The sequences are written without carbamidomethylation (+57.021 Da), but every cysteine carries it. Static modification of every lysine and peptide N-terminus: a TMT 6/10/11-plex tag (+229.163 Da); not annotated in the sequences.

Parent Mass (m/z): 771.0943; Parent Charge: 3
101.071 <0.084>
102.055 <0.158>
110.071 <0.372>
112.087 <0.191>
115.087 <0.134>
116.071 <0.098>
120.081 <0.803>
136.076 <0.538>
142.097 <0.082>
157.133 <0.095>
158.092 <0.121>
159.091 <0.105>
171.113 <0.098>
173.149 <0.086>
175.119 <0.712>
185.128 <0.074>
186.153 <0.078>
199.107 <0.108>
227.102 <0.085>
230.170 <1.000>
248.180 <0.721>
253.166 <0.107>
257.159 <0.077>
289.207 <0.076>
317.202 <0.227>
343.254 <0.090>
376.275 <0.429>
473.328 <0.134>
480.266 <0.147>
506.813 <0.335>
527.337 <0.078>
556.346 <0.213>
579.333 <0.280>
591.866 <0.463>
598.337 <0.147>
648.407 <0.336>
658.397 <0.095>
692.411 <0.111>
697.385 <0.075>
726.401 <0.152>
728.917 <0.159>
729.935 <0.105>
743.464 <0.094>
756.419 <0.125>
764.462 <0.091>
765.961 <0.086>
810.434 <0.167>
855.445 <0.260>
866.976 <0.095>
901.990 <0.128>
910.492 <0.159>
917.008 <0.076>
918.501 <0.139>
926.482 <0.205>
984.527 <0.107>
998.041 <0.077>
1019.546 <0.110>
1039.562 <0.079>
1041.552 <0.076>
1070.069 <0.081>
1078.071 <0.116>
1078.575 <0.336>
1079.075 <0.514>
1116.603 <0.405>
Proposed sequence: SYVFEALRPTPELSFAVR
Probability correct: 99%
PTMs: only the fixed ones
Calculated monoisotopic mass: 2310.2575 Da
Mass error: +1.5 ppm
Stretches of unproven order: P11-E12, F15-V17
Peaks accounted for: 102.055 [Imm-E], 112.087 [Imm-R-NH3], 120.081 [Imm-F], 136.076 [Imm-Y], 157.133 [int(AL-CO)], 158.092 [y1-NH3], 171.113 [int(AV)], 175.119 [y1], 185.128 [int(AL)], 199.107 [int(PT)], 227.102 [int(PE)], 230.170 [cleaved tag], 257.159 [y2-NH3], 289.207 [a1], 317.202 [b1], 480.266 [b2], 579.333 [b3], 598.337 [b8++], 692.411 [y6], 697.385 [b10++], 726.401 [b4], 728.917 [y13++], 810.434 [b12++], 855.445 [b5], 866.976 [b13++], 910.492 [b14++], 918.501 [y8], 926.482 [b6], 998.041 [y17++], 1019.546 [y9], 1039.562 [b7], 1116.603 [y10]

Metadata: The peptides result from digestion with trypsin. Note that the data were acquired on Q Exactive with HCD fragmentation.